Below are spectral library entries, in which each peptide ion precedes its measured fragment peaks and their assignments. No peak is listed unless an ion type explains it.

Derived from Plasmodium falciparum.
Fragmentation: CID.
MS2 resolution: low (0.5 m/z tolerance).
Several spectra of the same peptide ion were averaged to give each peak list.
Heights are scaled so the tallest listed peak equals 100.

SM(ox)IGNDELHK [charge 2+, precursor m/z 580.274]
[
'235.11','15' = b2
'284.16','8' = y2
'463.46','16' = y8++
'508.36','14' = y4-H2O
'519.29','8' = b5
'571.49','100' = prec-H2O++
'794.38','9' = y7-H2O
'812.49','43' = y7
'813.43','18' = y7 isotope
'907.38','8' = y8-H2O
'925.49','43' = y8
'926.57','13' = y8 isotope
'1013.48','9' = b9
]
Estimated confidence: 0.99

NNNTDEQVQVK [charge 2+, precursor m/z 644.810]
[
'845.43','100' = y7
'946.45','99' = y8
'947.48','41' = y8 isotope
'1043.46','32' = b9
'1060.49','93' = y9
'1061.50','49' = y9 isotope
'1142.47','51' = b10
'1143.55','28' = b10 isotope
]
Estimated confidence: 0.99